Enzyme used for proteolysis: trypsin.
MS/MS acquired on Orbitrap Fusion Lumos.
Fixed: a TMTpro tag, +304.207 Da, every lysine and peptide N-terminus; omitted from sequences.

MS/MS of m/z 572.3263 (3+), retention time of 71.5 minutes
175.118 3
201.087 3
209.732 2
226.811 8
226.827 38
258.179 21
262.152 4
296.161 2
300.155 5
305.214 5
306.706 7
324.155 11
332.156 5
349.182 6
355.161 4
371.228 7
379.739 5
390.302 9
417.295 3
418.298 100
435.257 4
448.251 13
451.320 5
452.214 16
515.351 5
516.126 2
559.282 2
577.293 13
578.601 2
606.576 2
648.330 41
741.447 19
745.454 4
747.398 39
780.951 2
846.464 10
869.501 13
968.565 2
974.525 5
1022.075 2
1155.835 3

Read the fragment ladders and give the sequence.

The neutral mass of the precursor (m/z 572.3263, 3+) is 1713.957 Da.

y series, C-terminal end first, starting from the mass of water plus a proton (19.018):
y1 175.118: +156.100 = R
y2 262.152: +87.034 = S
y3 349.182: +87.030 = S
y4 448.251: +99.069 = V
y5 577.293: +129.042 = E
y6 648.330: +71.037 = A
y7 747.398: +99.068 = V
y8 846.464: +99.066 = V
y9 974.525: +128.061 = Q
Between the last y ion and the whole peptide (MH+): 740.44 = an unassigned stretch

For the b series, read from the N-terminus and start from a proton (1.007):
b1 418.298: +417.291 = L/I with the terminal +304.21
b2 515.351: +97.053 = P
b4 741.447: +226.096 = possibly E + P
b5 869.501: +128.054 = Q
b6 968.565: +99.064 = V

These steps get as far as LP[gap 226.096]QVVAEVSSR, leaving the gaps open. L = Leu or Ile.

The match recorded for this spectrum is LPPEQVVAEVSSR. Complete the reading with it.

The gap of 226.096 is PE, calculated 226.095.
Whole peptide: calculated 1713.959 Da, measured 1713.957.

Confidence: near certain, 99%
Fragment annotation:
| m/z | ion |
|---|---|
| 175.118 | y1+ |
| 201.087 | int(AE) |
| 262.152 | y2+ |
| 300.155 | int(VAE) |
| 305.214 | tag ion |
| 324.155 | int(PPE) |
| 332.156 | y3-NH3+ |
| 349.182 | y3+ |
| 355.161 | int(PEQ) |
| 390.302 | a1+ |
| 418.298 | b1+ |
| 448.251 | y4+ |
| 452.214 | int(PPEQ) |
| 515.351 | b2+ |
| 559.282 | y5-H2O+ |
| 577.293 | y5+ |
| 648.330 | y6+ |
| 741.447 | b4+ |
| 747.398 | y7+ |
| 846.464 | y8+ |
| 869.501 | b5+ |
| 968.565 | b6+ |
| 974.525 | y9+ |